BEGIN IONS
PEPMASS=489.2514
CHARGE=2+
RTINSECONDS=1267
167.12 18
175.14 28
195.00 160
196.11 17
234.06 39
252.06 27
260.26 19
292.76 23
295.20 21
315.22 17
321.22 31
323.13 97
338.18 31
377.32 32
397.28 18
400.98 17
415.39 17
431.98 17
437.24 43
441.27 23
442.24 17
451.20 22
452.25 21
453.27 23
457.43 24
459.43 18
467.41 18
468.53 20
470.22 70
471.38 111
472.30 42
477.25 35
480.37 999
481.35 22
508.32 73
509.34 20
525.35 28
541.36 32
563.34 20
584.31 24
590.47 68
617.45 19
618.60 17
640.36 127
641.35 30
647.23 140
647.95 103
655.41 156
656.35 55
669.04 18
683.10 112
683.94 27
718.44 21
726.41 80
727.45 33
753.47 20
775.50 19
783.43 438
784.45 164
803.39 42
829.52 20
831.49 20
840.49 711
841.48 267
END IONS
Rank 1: HGGAFAVYR (high)
Molecular formula: C45H64N14O11 | Theoretical neutral mass: 976.4879 Da | Intensity explained: 74% | Cleavages seen: 8 of 8 | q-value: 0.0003 | Observed mass: 976.488 Da
Fragment ions: 175.14 -> y(1) +R; 338.18 -> y(2) +Y; 437.24 -> y(3) +V; 508.32 -> y(4) +A; 655.41 -> y(5) +F; 726.41 -> y(6) +A; 783.43 -> y(7) +G; 840.49 -> y(8) +G; 195.00 -> b(2) +HG; 252.06 -> b(3) +G; 323.13 -> b(4) +A; 470.22 -> b(5) +F; 541.36 -> b(6) +A; 640.36 -> b(7) +V; 803.39 -> b(8) +Y; 234.06 -> b(3)-H2O; 295.20 -> a(4); 480.37 -> prec-H2O 2+; 509.34 -> y(4) M+1; 641.35 -> b(7) M+1; 656.35 -> y(5) M+1; 727.45 -> y(6) M+1; 784.45 -> y(7) M+1; 841.48 -> y(8) M+1

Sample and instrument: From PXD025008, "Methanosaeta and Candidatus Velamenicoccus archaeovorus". enzyme=trypsin. For these measurements the instrument was LTQ Orbitrap Velos and fragmentation was done by CID. Fragment tolerance: 0.5 m/z.